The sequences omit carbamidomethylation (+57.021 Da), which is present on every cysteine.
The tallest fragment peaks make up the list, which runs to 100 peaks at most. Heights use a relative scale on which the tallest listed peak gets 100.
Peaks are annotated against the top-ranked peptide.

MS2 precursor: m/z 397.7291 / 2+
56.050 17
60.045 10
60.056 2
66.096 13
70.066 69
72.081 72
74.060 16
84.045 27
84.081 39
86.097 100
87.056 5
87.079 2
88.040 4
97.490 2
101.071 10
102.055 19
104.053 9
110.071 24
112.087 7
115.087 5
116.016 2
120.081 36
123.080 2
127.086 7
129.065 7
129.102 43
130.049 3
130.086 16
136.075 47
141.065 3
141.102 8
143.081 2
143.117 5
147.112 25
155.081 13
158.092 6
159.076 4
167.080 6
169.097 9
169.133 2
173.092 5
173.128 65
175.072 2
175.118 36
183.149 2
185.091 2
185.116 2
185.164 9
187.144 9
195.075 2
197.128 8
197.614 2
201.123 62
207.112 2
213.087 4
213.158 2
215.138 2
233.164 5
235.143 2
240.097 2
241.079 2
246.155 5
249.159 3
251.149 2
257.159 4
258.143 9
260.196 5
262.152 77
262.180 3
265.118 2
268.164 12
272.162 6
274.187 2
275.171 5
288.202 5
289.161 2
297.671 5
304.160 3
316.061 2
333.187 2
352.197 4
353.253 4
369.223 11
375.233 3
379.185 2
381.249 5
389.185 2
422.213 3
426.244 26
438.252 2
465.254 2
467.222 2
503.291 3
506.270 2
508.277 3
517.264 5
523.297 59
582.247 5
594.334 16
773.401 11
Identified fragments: y1 +R = 175.118; y3 +PP = 369.223; y4 +G = 426.244; y5^2 +P = 262.152; y6 +A = 594.334; y6^2 = 297.671; b2 +SL = 201.123; b3 +A = 272.162; y1-NH3 = 158.092; y3-NH3 = 352.197; y5-NH3 = 506.270; y6-NH3^2 = 289.161; a1 = 60.045; a2 = 173.128; int PG-CO = 127.086; int AP-CO = 141.102; int PG = 155.081; int AP = 169.097; immonium P = 70.066; immonium L/I = 86.097; immonium R-NH3 = 112.087
What it could be:
- SLAPGPPR, probability 99%
Mods: none | Formula: C35H59N11O10 | Calculated mass: 793.4446 Da | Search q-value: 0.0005 | From protein: Twinkle mtDNA helicase (Twnk, Q8CIW5) | Location: 30-37 | Protein's organism: Mus musculus

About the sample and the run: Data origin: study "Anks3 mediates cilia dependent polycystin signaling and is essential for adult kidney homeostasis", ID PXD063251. Sample origin: Mus musculus. Experimental condition: strain: Pkd1 flox/flox; Pax8rtTA; TetOCre; material: primary kidney cell culture; extract: anti-Anks3 immunoprecipitate, 75 kDa gel band. Protein cleavage by trypsin. The spectra were recorded on Q Exactive Plus.